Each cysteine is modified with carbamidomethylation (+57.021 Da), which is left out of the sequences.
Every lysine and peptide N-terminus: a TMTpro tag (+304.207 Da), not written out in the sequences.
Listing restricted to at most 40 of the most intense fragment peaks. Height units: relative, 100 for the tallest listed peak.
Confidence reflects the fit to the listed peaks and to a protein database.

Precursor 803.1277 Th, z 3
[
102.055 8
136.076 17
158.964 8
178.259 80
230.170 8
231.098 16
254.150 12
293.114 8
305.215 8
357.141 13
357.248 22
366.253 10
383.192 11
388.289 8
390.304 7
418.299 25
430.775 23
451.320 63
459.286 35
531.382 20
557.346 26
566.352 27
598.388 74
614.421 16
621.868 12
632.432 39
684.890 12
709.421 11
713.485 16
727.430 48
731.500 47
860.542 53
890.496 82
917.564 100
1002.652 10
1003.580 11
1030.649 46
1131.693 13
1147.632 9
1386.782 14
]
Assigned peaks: 451.32 [y1], 598.39 [y2], 727.43 [y3], 890.50 [y4], 1003.58 [y5], 1147.63 [y7], 418.30 [b1], 531.38 [b2], 632.43 [b3], 731.50 [b4], 860.54 [b5], 917.56 [b6], 1030.65 [b7], 1131.69 [b8], 709.42 [y3-H2O], 614.42 [b3-H2O], 713.49 [b4-H2O], 1386.78 [b11-H2O], 390.30 [a1], 1002.65 [a7], 231.10 [int(TE)], 293.11 [int(YE)], 102.06 [immonium E], 136.08 [immonium Y], 305.22 [whole tag]
Interpretation: ILTVEGLTEGSLYEFK (confident, 99%)
Modifications: only the fixed ones
Elemental formula: C99[13C]14H181N19[15N]4O33
Calculated monoisotopic mass: 2406.3543 Da
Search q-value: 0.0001
Observed mass: 2406.361 Da
Order taken from the database: G10-S11

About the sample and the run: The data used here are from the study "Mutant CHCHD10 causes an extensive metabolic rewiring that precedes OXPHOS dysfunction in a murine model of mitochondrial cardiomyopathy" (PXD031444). The sample analysed here came from Mus musculus. Recorded for this sample: material: heart. Proteolysis was carried out with trypsin. Precursors were fragmented using HCD; instrument: Orbitrap Fusion Lumos.